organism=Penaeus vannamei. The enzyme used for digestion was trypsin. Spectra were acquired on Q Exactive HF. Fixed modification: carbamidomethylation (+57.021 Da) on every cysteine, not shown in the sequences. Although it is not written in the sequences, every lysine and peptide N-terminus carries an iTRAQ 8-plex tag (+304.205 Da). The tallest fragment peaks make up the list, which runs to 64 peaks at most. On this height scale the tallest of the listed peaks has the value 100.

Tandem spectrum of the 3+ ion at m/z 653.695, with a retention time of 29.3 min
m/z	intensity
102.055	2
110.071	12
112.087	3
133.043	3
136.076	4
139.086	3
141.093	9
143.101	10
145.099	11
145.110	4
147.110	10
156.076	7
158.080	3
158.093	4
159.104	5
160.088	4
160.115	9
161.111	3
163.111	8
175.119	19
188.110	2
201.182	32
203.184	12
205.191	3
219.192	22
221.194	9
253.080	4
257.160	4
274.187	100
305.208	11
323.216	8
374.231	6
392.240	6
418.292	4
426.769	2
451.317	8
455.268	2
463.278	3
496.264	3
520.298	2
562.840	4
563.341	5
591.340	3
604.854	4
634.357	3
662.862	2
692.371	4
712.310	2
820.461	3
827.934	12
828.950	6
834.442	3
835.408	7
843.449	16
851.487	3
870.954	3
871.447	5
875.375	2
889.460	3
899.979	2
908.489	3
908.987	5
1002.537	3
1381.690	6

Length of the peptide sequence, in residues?
13 residues in total.

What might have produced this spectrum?
SAGAEDKGFVDVR
Reliability: 99%

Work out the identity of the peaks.
274.187 y2
175.119 y1
843.449 b11^2
835.408 b6
392.240 b1
563.341 a4
692.371 y6
257.160 y2-17
562.840 y7^2
158.093 y1-17
591.340 b4
634.357 b7^2
112.087 R-17 immonium
834.442 b11-18^2
463.278 b2
662.862 b8^2
520.298 b3
102.055 E immonium

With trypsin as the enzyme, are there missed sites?
The enzyme failed to cut after K7, giving a count of 1.

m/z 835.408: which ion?
The m/z 835.408 peak is b6, meaning the first 6 residues (SAGAED), charge 1+.

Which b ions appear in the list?
b1, b2, b3, b4, b6, b7, b8 and b11.

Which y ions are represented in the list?
y1, y2, y6 and y7.